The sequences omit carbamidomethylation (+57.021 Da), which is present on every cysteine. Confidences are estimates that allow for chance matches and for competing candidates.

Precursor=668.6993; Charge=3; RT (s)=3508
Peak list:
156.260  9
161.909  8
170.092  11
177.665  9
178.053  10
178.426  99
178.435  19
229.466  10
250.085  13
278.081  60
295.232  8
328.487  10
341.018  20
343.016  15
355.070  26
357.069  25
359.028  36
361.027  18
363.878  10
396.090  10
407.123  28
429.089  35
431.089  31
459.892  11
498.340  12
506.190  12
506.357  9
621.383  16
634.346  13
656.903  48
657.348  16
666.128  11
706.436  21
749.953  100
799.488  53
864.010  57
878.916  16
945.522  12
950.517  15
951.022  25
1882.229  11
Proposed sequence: NM[+31.9898]EVSVATTTKAQIPILR
Reliability: low
Precursor neutral mass: 2003.076 Da
Marked peaks: [(749.953, "y(14)++"), (278.081, "b(2)+"), (864.010, "y(16)++"), (799.488, "y(15)++"), (656.903, "y(12)++"), (407.123, "b(3)+"), (706.436, "y(13)++"), (621.383, "y(11)++"), (250.085, "a(2)+"), (945.522, "y(17)++"), (498.340, "y(4)+"), (506.190, "b(4)+")]

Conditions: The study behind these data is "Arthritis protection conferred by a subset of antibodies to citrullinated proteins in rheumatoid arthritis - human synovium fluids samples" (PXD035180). Origin (species): Homo sapiens. Sample conditions: material: synovial fluid, immunoprecipitated; clinical group: rheumatoid arthritis. Digestion of the proteins employed trypsin. Fragmentation was carried out by HCD, with Orbitrap Fusion Lumos as the instrument.